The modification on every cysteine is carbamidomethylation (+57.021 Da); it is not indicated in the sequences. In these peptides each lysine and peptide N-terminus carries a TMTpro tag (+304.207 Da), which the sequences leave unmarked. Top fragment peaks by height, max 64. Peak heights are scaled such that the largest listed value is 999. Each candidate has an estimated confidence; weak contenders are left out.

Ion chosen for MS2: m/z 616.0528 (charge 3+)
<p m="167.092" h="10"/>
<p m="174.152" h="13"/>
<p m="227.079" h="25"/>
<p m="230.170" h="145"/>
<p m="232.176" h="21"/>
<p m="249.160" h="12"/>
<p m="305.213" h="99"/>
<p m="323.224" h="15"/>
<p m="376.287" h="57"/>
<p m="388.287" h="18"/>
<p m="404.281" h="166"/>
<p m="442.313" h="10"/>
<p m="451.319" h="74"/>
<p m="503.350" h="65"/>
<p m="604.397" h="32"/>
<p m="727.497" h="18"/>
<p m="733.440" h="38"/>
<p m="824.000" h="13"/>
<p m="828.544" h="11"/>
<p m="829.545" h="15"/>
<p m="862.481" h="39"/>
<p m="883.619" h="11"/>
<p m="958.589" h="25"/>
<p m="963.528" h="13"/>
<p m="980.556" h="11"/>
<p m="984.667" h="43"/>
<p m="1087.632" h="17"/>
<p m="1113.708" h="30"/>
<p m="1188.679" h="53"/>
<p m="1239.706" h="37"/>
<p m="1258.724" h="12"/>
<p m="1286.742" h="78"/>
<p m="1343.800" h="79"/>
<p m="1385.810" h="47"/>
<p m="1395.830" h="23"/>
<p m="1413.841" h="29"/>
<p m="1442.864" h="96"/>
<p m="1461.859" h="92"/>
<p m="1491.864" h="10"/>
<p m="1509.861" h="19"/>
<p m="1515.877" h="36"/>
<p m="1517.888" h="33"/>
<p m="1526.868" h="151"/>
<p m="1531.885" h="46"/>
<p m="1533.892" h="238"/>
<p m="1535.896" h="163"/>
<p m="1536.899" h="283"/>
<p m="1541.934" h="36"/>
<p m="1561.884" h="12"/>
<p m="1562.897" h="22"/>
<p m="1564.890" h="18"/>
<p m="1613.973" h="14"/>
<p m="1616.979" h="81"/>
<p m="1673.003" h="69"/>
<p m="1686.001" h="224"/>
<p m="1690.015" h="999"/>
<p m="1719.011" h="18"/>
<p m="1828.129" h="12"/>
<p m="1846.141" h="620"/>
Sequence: VVTEETKK
Chance of being right: 0.99
Modifications: only the fixed ones
Chemical formula: C64[13C]21H147N13[15N]6O24
Precursor error: -1.5 ppm
Matched intensity: 32%
Bonds covered: 7 of 7
Precursor neutral mass: 1845.137 Da
Residues whose order the peaks leave open: none
Matched peaks: parent = 1846.141, b1 = 404.281, tag ion = 305.213, y7 = 1442.864, y6 = 1343.800, y1 = 451.319, b2 = 503.350, a1 = 376.287, y3 = 984.667, b5 = 862.481, b4 = 733.440, b3 = 604.397, y4 = 1113.708, b7 = 1395.830, b6 = 963.528, y2 = 883.619, y2^2 = 442.313

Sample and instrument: Protease used: trypsin. Instrument | Orbitrap Exploris 480. These are deconvoluted peaks, so an ion of higher charge, the precursor included, can appear at its 1+ m/z.